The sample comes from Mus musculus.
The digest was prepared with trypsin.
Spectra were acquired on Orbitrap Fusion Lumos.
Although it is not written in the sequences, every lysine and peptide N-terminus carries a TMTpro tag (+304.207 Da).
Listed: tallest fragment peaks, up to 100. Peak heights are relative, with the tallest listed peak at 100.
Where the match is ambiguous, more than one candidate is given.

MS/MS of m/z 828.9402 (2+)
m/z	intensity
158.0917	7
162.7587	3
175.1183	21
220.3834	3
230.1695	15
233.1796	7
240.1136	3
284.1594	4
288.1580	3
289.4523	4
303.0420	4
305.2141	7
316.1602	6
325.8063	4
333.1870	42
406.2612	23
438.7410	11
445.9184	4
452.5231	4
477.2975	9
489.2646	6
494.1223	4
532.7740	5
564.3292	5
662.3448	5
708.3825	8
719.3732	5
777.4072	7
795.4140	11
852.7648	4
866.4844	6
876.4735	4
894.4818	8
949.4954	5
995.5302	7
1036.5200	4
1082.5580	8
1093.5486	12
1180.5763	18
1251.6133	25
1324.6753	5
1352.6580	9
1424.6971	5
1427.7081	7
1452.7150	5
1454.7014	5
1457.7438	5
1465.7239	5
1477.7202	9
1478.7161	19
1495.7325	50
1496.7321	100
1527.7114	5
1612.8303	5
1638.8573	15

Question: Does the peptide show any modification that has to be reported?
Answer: None to report.

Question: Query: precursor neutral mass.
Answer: 1655.866 Da, where the mass equals 2 times (m/z − 1.00728).

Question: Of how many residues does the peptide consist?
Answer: Length: 14 residues.

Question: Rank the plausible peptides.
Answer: TASGSSVTSLEGTR - high, 99%

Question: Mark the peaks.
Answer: y1 at 175.1183; y3 at 333.1870; y6 at 662.3448; y9 at 949.4954; y10 at 1036.5200; y11 at 1093.5486; y12 at 1180.5763; y13 at 1251.6133; b1 at 406.2612; b2 at 477.2975; b3 at 564.3292; b5 at 708.3825; b6 at 795.4140; b7 at 894.4818; b8 at 995.5302; b9 at 1082.5580; b11 at 1324.6753; y1-NH3 at 158.0917; y3-NH3 at 316.1602; b6-H2O at 777.4072; b7-H2O at 876.4735; a7 at 866.4844; whole tag at 305.2141

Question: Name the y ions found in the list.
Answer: y1, y3, y6, y9, y10, y11, y12 and y13.

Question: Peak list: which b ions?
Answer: b1, b2, b3, b5, b6, b7, b8, b9 and b11.

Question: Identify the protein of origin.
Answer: Protein NDRG1 (Ndrg1, Q62433), residues 328 to 341.